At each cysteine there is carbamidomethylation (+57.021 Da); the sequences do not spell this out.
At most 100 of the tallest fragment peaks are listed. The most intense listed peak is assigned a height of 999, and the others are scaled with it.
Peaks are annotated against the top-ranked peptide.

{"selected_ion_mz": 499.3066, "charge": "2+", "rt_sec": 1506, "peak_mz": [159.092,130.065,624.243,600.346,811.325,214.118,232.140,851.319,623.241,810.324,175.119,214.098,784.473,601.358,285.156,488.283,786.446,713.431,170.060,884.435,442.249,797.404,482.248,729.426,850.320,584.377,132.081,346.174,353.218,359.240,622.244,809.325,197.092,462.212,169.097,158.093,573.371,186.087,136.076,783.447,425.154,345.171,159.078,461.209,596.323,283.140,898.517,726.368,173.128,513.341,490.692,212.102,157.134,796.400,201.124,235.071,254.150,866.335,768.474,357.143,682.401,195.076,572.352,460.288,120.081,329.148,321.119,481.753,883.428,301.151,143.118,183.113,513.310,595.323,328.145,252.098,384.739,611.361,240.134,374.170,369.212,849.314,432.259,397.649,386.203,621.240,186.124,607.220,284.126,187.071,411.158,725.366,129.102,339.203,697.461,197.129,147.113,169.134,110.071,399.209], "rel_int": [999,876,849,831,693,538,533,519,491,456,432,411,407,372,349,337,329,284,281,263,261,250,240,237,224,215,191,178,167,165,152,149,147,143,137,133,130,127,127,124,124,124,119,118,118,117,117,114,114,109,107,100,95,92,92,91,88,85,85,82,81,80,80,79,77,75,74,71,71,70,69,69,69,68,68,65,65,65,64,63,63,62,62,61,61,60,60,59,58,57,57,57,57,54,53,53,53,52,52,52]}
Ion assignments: 129.102 is y1-H2O, 147.113 is y1, 186.124 is a2, 197.092 is b2-NH3, 214.118 is b2, 283.140 is b3-H2O, 284.126 is b3-NH3, 301.151 is b3, 513.341 is y5, 584.377 is y6, 697.461 is y7
Peptide call: VNSIAPAVVK (prob. 0.90)
Chemical formula: C45H80N12O13
Calculated monoisotopic mass: 996.5968 Da
Backbone bonds with an ion: 5 of 9
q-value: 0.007
From protein: 3-ketoacyl-ACP reductase (fabG_3, D6B798)
Position in protein: 179-188
Species: Streptomyces albidoflavus
Neutral mass: 996.599 Da
Order not fixed by the main ion series: V1-N2, P6-V9

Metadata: Protein digestion was performed with trypsin. Note that the data were acquired on Orbitrap Exploris 480 with HCD fragmentation.